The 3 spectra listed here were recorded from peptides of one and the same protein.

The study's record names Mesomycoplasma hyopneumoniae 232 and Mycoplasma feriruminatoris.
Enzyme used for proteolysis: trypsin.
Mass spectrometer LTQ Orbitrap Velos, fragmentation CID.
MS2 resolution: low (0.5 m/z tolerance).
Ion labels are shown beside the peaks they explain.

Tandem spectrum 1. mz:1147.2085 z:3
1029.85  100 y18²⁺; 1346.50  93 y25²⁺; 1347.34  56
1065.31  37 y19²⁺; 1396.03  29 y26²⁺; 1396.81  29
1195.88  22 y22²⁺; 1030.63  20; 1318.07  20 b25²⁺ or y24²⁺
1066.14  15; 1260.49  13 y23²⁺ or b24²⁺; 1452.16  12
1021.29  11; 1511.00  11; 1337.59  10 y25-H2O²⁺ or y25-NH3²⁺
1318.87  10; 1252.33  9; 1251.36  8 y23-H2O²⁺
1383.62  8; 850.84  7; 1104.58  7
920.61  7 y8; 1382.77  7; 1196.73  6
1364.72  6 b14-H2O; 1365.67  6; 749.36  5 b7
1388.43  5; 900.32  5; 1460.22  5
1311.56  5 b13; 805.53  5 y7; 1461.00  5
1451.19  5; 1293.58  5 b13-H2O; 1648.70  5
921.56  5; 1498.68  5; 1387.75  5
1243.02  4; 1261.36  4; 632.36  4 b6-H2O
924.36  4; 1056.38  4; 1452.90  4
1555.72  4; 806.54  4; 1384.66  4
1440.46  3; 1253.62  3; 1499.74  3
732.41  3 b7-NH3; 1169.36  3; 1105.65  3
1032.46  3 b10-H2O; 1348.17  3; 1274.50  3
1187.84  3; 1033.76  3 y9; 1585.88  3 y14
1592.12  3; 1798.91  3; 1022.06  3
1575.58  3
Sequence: SGFETQVGDEGGFAPNFNSHEQALDFLVDAIK
ID confidence: confident
Runners-up: none

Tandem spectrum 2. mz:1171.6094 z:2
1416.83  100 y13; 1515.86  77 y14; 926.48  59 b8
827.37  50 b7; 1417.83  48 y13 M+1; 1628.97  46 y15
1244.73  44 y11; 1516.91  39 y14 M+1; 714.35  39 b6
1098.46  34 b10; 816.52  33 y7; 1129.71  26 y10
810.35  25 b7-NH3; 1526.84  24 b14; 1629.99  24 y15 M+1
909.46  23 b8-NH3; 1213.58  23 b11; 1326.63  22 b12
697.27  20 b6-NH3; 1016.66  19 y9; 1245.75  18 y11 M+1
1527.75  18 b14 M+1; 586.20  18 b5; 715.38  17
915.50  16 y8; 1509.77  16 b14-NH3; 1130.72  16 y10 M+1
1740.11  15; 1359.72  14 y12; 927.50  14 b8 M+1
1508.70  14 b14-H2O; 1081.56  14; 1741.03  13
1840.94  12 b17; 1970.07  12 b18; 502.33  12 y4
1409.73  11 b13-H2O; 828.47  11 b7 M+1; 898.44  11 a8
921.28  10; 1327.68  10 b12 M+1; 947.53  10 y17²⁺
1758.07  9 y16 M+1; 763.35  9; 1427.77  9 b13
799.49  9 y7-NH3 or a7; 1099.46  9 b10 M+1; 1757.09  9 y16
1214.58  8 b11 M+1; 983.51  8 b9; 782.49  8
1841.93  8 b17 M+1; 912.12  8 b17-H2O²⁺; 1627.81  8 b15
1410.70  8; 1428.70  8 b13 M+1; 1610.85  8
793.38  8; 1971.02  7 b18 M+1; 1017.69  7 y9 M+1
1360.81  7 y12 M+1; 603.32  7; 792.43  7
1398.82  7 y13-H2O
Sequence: YGNNHQIVGDDLTVTNVEILK
ID confidence: confident
Runners-up: none

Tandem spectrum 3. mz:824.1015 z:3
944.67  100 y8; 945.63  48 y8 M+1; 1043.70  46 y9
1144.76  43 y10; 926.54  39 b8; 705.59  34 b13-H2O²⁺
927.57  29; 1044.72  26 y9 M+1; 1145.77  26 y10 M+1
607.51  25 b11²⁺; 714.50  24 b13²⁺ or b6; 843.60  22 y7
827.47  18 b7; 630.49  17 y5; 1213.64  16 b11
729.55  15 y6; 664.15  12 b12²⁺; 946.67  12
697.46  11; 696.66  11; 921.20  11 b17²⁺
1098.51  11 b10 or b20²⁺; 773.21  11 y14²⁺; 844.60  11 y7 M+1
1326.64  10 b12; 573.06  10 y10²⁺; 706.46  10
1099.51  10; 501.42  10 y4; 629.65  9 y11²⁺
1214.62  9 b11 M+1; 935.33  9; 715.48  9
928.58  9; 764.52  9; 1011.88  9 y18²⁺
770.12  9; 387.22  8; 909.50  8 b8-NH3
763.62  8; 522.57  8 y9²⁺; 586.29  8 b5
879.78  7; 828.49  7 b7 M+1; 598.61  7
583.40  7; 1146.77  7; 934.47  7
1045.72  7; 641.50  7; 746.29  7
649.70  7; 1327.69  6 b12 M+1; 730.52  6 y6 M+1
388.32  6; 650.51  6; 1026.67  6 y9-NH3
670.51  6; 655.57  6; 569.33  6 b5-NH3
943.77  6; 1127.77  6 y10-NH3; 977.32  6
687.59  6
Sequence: YGNNHQIVGDDLTVTNVEILKK
ID confidence: confident
Runners-up: none

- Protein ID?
  Enolase (eno, Q601S2, Mesomycoplasma hyopneumoniae).

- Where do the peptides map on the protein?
  SGFETQVGDEGGFAPNFNSHEQALDFLVDAIK (200-231), YGNNHQIVGDDLTVTNVEILK (325-345), YGNNHQIVGDDLTVTNVEILKK (325-346).

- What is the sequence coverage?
  54 out of 452 residues (12%).